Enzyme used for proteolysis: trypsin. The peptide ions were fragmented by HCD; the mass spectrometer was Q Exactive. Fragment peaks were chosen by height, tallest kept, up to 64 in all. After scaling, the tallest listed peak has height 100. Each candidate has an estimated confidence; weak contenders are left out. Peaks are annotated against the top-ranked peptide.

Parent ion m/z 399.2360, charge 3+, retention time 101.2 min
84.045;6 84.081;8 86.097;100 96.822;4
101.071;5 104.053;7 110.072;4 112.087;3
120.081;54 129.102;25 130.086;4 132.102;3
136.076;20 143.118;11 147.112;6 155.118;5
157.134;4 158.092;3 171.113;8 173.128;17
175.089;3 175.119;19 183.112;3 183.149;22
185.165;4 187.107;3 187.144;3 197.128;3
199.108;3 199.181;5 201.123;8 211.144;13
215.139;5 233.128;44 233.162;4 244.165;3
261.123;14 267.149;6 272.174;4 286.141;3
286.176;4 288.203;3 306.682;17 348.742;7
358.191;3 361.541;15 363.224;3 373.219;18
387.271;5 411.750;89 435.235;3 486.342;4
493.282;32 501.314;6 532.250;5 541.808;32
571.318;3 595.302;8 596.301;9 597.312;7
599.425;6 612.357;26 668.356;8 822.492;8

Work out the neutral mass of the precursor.
From (m/z − 1.00728) × 3 we get 1194.686 Da.

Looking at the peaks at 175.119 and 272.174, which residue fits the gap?
The two peaks differ by 97.055; this matches proline (P), residue mass 97.053.

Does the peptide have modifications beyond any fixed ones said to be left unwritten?
Nope.

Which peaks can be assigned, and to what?
86.097 imm. L/I
112.087 imm. R-NH3
136.076 imm. Y
158.092 y1-NH3
175.119 y1
183.149 a2
211.144 b2
233.128 PY-CO internal
261.123 PY internal
272.174 y2
306.682 y5++
361.541 y9+++
363.224 y6++
411.750 y7++
493.282 y8++
541.808 y9++
612.357 y5
822.492 y7

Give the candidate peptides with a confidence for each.
IPYPIPSRPR (very strong)